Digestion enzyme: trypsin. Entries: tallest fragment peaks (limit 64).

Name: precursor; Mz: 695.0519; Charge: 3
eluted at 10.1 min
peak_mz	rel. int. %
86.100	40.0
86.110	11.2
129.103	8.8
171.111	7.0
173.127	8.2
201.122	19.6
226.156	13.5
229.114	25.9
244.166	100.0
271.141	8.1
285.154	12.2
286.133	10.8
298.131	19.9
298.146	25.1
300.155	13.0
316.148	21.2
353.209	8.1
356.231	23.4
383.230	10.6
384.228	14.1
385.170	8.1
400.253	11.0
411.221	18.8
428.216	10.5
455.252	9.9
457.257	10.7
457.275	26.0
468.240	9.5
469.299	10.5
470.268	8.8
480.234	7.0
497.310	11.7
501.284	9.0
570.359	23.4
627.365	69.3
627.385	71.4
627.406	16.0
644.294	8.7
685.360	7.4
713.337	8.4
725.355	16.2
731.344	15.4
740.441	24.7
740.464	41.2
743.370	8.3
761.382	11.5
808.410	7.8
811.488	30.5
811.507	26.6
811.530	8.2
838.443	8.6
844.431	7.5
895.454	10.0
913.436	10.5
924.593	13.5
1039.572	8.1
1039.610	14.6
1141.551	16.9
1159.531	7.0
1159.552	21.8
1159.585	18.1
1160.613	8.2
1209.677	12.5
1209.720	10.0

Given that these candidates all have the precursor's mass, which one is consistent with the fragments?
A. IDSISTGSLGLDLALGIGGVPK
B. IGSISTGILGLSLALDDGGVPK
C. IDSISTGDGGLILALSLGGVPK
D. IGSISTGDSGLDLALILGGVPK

Answer: A

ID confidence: confident, 99%
Fragment assignments: {"244.166": "y2", "400.253": "y4", "457.275": "y5", "570.359": "y6", "627.385": "y7", "740.464": "y8", "811.507": "y9", "924.593": "y10", "1039.610": "y11", "1209.720": "y13", "229.114": "b2", "316.148": "b3", "761.382": "b8", "1159.585": "b12", "129.103": "y1-H2O", "226.156": "y2-H2O", "383.230": "y4-NH3", "411.221": "b4-H2O", "743.370": "b8-H2O", "1141.551": "b12-H2O", "201.122": "a2", "285.154": "internal-GIGG", "300.155": "internal-DLA"}